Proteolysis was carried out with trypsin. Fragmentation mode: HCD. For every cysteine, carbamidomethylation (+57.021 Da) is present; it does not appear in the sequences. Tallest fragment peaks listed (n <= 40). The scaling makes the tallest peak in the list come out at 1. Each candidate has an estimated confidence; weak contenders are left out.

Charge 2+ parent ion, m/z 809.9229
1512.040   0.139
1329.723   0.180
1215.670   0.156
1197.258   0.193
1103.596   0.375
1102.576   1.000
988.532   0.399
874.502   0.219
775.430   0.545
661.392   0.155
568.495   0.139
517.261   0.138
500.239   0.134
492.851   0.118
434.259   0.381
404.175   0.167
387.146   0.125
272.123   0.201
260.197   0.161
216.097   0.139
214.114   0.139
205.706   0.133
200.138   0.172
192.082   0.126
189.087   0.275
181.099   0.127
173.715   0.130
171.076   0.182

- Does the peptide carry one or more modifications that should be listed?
  The answer is no.

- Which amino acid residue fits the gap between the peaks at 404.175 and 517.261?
  With a residue mass of 113.084, leucine or isoleucine (L/I) matches the gap of 113.086.

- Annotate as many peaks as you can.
  171.076: b2-H2O; 189.087: b2; 216.097: internal TN; 260.197: y2; 272.123: b3-H2O; 387.146: b4-NH3; 404.175: b4; 434.259: y4; 500.239: b5-NH3; 517.261: b5; 661.392: y6; 775.430: y7; 874.502: y8; 988.532: y9; 1102.576: y10; 1215.670: y11; 1329.723: y12

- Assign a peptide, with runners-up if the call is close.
  TSTNINNVNNLSSIK
Confidence in the match: almost certain
Runners-up: none

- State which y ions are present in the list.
  y2, y4, y6, y7, y8, y9, y10, y11 and y12.